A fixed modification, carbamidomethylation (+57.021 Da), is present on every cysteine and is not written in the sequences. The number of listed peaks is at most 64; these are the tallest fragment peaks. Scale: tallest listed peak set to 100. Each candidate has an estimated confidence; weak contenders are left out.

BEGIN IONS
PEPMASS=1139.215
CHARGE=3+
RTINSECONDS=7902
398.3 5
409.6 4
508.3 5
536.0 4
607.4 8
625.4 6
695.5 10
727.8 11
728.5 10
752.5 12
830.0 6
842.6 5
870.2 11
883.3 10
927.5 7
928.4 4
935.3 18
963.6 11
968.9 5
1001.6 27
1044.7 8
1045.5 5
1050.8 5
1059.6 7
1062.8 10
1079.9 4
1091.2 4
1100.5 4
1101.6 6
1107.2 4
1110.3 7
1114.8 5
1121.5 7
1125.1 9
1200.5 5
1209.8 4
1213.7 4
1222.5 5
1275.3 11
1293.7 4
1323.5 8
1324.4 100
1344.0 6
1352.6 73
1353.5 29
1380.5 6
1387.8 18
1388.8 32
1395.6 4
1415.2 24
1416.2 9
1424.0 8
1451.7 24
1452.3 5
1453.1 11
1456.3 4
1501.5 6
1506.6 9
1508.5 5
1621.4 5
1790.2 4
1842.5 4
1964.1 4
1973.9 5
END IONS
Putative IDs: unidentified
Measured neutral mass: 3414.623 Da

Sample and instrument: Sampled organism(s): Mus musculus. The sample: strain: C57BL/6J; material: soleus muscle; treatment: hindlimb unloading. The digest was prepared with trypsin. Which instrument? LTQ Orbitrap Elite. Fragment masses are of low resolution, good to about 0.5 m/z.